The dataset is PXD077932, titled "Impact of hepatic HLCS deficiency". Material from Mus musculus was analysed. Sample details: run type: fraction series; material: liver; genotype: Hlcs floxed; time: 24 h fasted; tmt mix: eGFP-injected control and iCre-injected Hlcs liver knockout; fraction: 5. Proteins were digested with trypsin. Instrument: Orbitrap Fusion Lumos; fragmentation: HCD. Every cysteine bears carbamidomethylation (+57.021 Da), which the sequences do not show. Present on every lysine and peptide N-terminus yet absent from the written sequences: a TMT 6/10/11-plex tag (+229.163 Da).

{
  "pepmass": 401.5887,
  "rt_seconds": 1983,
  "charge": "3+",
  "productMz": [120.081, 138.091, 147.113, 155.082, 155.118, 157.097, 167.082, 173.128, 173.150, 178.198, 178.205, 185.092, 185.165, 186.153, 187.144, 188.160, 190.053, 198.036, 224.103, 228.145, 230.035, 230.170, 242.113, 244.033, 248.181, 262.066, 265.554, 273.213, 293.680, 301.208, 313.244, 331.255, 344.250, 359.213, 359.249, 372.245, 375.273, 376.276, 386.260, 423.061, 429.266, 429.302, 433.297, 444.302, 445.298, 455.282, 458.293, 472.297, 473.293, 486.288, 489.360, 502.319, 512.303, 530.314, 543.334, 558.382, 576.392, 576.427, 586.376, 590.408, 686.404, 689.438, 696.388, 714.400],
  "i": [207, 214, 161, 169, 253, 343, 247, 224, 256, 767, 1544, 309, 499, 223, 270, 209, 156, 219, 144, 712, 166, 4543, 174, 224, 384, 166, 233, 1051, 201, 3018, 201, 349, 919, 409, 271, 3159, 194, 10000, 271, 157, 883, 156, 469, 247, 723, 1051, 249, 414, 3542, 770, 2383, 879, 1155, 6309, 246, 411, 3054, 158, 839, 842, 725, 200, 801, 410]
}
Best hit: AATGPSIK
Conf.: very strong, 99%
PTMs: only the fixed ones
Elemental formula: C48[13C]8H97N11[15N]2O15
Theoretical neutral mass: 1201.7436 Da
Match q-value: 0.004
Organism: Mus musculus
Measured neutral mass: 1201.744 Da
Residues the ladder does not order: none
Identified fragments: 376.28: y1 | 530.31: b4 | 230.17: cleaved tag | 473.29: b3 | 372.25: b2 | 576.39: y3 | 301.21: b1 | 489.36: y2 | 512.30: b4-H2O | 273.21: a1 | 455.28: b3-H2O | 344.25: a2 | 502.32: a4 | 696.39: b6-H2O | 686.40: a6 | 445.30: a3 | 558.38: y3-H2O | 714.40: b6 | 157.10: int. PS-CO | 185.09: int. PS | 359.25: y1-NH3 | 167.08: int. PS-H2O | 242.11: int. GPS | 155.08: int. GP | 224.10: int. GPS-H2O